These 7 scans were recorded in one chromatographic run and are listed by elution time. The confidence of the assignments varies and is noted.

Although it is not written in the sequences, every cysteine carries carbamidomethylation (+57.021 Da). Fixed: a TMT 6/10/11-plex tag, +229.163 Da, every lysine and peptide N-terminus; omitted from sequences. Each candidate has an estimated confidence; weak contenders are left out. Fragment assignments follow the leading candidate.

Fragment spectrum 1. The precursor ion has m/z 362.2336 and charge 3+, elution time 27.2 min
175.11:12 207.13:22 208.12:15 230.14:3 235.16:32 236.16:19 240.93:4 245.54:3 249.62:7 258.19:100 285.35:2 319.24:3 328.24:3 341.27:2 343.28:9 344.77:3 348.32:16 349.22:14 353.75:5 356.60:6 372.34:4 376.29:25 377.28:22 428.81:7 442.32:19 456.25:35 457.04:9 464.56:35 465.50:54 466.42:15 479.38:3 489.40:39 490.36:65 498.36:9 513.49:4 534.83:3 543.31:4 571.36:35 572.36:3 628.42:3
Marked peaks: nothing assigned
Putative peptide: no peptide assigned

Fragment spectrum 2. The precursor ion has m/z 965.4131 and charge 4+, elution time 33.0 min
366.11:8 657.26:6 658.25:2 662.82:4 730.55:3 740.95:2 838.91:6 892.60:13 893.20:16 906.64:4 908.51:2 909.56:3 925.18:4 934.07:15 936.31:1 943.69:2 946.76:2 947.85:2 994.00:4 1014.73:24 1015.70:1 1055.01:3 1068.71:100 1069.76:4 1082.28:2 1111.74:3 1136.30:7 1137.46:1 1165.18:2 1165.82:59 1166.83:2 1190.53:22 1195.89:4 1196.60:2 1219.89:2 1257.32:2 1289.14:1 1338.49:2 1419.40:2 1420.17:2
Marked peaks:
* 893.20 = y17(2+)
Putative peptide: STPSDTCCELESDCDSDEGSLFTLSSISSESAR [60%] / none of these [40%]

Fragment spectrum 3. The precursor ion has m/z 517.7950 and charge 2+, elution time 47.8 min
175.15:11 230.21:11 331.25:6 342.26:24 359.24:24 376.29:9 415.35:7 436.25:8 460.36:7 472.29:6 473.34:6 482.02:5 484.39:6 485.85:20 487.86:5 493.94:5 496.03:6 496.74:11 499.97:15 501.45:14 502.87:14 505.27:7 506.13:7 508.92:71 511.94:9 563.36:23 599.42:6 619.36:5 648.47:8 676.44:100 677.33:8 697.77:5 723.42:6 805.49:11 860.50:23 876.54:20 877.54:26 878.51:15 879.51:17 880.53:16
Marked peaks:
* 175.15 = y1 +R
* 359.24 = y3 +PS
* 472.29 = y4 +L
* 619.36 = y5 +F
* 563.36 = b3 +ADF
* 676.44 = b4 +L
* 860.50 = b6 +PS
* 342.26 = y3-NH3
* 648.47 = a4
* 508.92 = precursor-H2O(2+)
* 677.33 = b4+i
Putative peptide: ADFLPSR [55%] / EGFLPSR [5%] / none of these [40%]
More than one sequence is compatible with the scan.

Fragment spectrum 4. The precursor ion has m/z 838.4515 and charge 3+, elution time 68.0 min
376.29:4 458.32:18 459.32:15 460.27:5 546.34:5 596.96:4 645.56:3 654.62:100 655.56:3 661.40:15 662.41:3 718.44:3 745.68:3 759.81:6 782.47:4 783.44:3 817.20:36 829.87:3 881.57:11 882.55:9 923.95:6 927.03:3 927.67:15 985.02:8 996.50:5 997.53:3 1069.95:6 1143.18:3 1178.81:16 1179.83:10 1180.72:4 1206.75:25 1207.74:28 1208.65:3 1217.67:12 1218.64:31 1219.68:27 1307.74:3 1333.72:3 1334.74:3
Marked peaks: nothing assigned
Putative peptide: unassigned

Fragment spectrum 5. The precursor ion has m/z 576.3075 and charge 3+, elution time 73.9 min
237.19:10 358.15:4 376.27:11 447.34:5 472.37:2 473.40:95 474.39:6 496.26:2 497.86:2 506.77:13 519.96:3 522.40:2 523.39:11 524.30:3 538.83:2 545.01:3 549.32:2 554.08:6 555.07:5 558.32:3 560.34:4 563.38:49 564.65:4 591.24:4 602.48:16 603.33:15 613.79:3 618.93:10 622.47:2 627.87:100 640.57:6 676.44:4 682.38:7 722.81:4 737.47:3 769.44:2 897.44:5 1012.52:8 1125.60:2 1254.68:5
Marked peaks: nothing assigned
Putative peptide: no peptide assigned

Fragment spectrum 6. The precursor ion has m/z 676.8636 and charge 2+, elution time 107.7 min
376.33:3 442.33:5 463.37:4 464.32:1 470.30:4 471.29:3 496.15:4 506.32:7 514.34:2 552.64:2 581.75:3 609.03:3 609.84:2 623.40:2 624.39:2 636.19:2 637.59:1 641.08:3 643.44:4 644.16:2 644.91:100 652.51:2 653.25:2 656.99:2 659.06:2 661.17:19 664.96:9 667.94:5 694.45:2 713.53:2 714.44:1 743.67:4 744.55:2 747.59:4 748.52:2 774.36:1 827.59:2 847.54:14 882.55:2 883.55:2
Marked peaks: nothing assigned
Putative peptide: unknown

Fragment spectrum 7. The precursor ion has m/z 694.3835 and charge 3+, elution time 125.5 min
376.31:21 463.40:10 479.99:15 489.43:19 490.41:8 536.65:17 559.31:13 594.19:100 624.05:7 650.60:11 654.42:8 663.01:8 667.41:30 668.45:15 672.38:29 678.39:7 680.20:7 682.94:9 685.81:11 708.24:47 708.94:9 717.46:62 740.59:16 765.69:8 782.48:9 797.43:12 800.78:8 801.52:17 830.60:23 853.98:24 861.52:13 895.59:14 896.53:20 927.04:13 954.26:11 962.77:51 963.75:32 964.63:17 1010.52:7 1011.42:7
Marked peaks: nothing assigned
Putative peptide: unknown

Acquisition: Organism(s): Homo sapiens. Proteins were subjected to digestion with trypsin. Instrument used: Orbitrap Fusion Lumos. Fragmentation used: CID. The fragment scans are low resolution (about ±0.5 m/z).